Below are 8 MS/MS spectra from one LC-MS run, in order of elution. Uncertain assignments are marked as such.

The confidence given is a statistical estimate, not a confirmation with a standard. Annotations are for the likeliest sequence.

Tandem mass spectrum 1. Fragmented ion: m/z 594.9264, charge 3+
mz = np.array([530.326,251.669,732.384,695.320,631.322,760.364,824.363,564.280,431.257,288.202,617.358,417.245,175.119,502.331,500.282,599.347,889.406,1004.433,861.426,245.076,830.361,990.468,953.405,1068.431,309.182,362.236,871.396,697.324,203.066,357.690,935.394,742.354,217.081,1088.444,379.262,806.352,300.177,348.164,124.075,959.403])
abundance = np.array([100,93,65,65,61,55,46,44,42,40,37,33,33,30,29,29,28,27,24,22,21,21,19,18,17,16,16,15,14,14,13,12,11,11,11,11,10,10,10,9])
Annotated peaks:
175.119: y(1)
288.202: y(2)
417.245: y(3)
564.280: y(4)
695.320: y(5)
348.164: y(5)(2+)
824.363: y(6)
953.405: y(7)
1068.431: y(8)
362.236: b(1)
830.361: b(5)
959.403: b(6)
1088.444: b(7)
500.282: y(4)-CH4SO
631.322: y(5)-CH4SO
760.364: y(6)-CH4SO
806.352: y(6)-H2O
889.406: y(7)-CH4SO
935.394: y(7)-H2O
1004.433: y(8)-CH4SO
431.257: b(2)-H3PO4
530.326: b(3)-H3PO4
617.358: b(4)-H3PO4
697.324: b(4)-H2O
732.384: b(5)-H3PO4
861.426: b(6)-H3PO4
990.468: b(7)-H3PO4
203.066: internal SD
217.081: internal DE-CO
245.076: internal DE
Match: (+304.21)-GS(+79.97)VSDEEMM(+15.99)ELR
Confidence in the match: firm, 98%
Protein: Plastin-2 (LCP1, P13796)

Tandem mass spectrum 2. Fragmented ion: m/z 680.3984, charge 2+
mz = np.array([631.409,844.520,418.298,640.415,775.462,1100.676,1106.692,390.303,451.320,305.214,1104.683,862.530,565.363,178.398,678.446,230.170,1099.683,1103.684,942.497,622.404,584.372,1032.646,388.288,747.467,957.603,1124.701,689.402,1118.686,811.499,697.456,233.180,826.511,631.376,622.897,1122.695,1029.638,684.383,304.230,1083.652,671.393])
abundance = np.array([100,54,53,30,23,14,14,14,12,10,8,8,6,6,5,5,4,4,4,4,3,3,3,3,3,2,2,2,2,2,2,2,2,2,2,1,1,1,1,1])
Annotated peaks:
451.320: y(1)
942.497: y(6)
418.298: b(1)
747.467: y(5)-H3PO4
844.520: y(6)-H3PO4
811.499: b(6)-H3PO4
390.303: a(1)
631.409: precursor-H3PO4(2+)
671.393: precursor-H2O(2+)
305.214: cleaved tag
Match: (+304.21)-LPAS(+79.97)GVK(+304.21)
Confidence in the match: speculative, 35%

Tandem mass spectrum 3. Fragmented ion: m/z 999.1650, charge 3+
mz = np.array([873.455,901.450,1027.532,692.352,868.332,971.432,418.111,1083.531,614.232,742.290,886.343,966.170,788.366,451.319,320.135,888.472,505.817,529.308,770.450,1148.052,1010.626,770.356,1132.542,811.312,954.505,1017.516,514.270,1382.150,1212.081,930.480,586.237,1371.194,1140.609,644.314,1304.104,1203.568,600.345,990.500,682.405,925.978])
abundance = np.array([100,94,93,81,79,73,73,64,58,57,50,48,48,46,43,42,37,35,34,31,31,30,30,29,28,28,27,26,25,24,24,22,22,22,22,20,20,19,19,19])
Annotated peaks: no assignments
Match: no reliable match

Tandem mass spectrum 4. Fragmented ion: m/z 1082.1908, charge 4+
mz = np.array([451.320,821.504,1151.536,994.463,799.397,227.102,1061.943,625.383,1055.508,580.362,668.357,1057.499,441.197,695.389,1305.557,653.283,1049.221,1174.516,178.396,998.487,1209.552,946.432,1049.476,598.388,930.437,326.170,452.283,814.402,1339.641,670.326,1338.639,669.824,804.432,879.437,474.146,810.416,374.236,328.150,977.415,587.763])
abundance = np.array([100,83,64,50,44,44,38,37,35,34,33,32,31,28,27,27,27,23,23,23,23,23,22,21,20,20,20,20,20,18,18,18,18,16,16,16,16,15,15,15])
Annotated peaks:
451.320: y(1)
580.362: y(2)
695.389: y(3)
810.416: y(4)
977.415: y(5)
452.283: b(1)
668.357: b(3)
799.397: b(4)
946.432: b(5)
1174.516: b(7)
1305.557: b(8)
879.437: y(5)-H3PO4
994.463: y(6)-H3PO4
1209.552: y(8)-H3PO4
1061.943: y(17)-H3PO4(2+)
227.102: internal PE
326.170: internal DLP
441.197: internal PEVD
Match: (+304.21)-FSEMM(+15.99)NNMGGDEDVDLPEVDGADDDSQDS(+79.97)DDEK(+304.21)
Confidence in the match: good, 90%
Protein: Prostaglandin E synthase 3 (PTGES3, Q15185)

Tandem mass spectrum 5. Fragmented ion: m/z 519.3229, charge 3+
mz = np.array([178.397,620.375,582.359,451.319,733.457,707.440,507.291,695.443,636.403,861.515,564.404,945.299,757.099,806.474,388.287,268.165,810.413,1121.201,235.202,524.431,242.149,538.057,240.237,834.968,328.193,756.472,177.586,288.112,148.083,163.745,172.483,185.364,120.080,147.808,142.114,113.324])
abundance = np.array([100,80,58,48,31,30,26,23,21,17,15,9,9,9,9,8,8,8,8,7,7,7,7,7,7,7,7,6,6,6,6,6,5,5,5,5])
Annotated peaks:
451.319: y(1)
582.359: y(2)
695.443: y(3)
507.291: b(2)
620.375: b(3)
733.457: b(4)
861.515: b(5)
806.474: y(4)-NH3
242.149: internal LQ
Match: (+304.21)-MAILQIMK(+304.21)
Confidence in the match: good, 95%
Protein: Transcription intermediary factor 1-beta (TRIM28, Q13263)

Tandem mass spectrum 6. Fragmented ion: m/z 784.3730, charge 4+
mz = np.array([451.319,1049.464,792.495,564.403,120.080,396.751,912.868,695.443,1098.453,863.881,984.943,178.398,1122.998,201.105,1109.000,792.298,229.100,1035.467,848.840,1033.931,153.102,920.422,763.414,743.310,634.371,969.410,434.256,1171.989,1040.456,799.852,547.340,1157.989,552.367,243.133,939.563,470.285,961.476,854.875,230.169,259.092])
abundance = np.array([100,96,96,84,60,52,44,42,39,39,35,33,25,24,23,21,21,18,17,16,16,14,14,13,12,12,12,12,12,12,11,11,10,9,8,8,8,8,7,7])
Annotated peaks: no assignments
Match: unassigned

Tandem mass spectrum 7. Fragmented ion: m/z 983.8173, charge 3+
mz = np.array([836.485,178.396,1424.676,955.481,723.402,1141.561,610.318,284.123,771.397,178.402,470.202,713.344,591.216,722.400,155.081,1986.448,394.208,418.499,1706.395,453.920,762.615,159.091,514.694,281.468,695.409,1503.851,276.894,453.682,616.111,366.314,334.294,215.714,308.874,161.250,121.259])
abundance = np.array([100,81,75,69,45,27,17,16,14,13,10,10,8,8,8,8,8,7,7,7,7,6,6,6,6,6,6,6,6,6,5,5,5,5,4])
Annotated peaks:
771.397: y(7)
955.481: y(9)
1141.561: y(10)
1424.676: y(13)
610.318: b(3)
723.402: b(4)
836.485: b(5)
695.409: a(4)
155.081: internal PG
284.123: internal PGE
470.202: internal PGEW
591.216: internal PTS(+79.97)PQ
159.091: immonium W
Match: (+304.21)-SMSLIPTS(+79.97)PQVPGEWPSPEELGAR
Confidence in the match: fair, 80%
Lower-ranked matches: (+304.21)-SMSLIPT(+79.97)SPQVPGEWPSPEELGAR - speculative, 10%
Too few site-determining ions to place the modification firmly.
Protein: Protein Smaug homolog 2 (SAMD4B, Q5PRF9)

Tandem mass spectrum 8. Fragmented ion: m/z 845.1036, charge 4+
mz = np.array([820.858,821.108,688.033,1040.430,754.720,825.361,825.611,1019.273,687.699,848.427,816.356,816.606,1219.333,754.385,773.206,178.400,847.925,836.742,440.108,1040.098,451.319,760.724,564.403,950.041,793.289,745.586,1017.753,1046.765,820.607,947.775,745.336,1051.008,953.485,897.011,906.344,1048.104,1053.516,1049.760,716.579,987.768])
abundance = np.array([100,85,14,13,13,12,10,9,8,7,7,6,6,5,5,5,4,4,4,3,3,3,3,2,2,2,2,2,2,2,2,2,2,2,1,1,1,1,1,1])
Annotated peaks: no assignments
Match: unknown

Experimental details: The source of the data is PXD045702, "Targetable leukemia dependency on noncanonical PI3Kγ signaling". Sample origin: Homo sapiens. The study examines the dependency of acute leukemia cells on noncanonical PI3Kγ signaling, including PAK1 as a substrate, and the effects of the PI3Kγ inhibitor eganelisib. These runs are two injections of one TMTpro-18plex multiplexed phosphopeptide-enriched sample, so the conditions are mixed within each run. Urea lysis, reduction/alkylation, LysC/trypsin digestion, TMTpro-18plex labelling, Fe-NTA phosphopeptide enrichment (mini-phos), StageTip desalting; nanoLC on Accucore C18 column, Orbitrap Fusion Lumos with FAIMSpro, high-resolution MS2. Recorded for this sample: extract: phosphopeptide enrichment (Fe-NTA). The proteins were cleaved with trypsin. Spectra were recorded on Orbitrap Fusion Lumos using HCD fragmentation.